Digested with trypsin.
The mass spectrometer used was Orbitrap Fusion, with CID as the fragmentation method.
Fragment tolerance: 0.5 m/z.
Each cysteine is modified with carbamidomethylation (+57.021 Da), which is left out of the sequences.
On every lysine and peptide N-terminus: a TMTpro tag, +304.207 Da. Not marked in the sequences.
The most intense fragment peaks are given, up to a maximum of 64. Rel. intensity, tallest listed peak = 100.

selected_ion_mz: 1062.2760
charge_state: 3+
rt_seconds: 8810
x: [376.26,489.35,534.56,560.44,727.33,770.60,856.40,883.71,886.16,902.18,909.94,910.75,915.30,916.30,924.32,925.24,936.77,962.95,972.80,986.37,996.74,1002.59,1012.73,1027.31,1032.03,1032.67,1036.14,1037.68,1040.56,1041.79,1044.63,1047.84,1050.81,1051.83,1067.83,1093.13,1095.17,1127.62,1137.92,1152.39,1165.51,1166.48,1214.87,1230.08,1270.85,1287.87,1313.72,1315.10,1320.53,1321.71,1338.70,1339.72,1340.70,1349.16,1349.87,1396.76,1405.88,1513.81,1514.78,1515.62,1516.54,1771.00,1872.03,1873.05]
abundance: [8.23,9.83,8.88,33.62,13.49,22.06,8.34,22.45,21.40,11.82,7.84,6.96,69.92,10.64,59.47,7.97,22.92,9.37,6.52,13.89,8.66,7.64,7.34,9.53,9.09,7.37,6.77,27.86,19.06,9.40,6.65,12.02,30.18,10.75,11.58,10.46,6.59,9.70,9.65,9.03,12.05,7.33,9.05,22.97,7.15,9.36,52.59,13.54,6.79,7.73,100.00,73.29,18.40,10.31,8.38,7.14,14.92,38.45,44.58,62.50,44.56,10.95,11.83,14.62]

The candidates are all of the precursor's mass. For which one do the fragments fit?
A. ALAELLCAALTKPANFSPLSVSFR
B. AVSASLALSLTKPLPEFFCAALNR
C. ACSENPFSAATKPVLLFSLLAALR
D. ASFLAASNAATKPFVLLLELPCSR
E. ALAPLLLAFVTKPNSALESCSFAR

Pick E, ALAPLLLAFVTKPNSALESCSFAR. Ion types: b and y; matched: 8 for A, 4 for B, 7 for C, 3 for D and 26 for E.

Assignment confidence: very strong
Peak annotations:
727.33,y6
856.40,y7
1040.56,y9
1127.62,y10
1338.70,y12
1771.00,y13
886.16,y13^2
1872.03,y14
936.77,y14^2
986.37,y15^2
1095.17,y17^2
1313.72,y21^2
1349.16,y22^2
489.35,b2
560.44,b3
770.60,b5
883.71,b6
996.74,b7
1067.83,b8
534.56,b8^2
1214.87,b9
924.32,b12^2
972.80,b13^2
1165.51,b17^2
1230.08,b18^2
1321.71,y12-NH3
915.30,b12-H2O^2
376.26,b1 or y3-NH3
1050.81,y16-H2O^2 or b8-NH3
1339.72,y12+i
1873.05,y14+i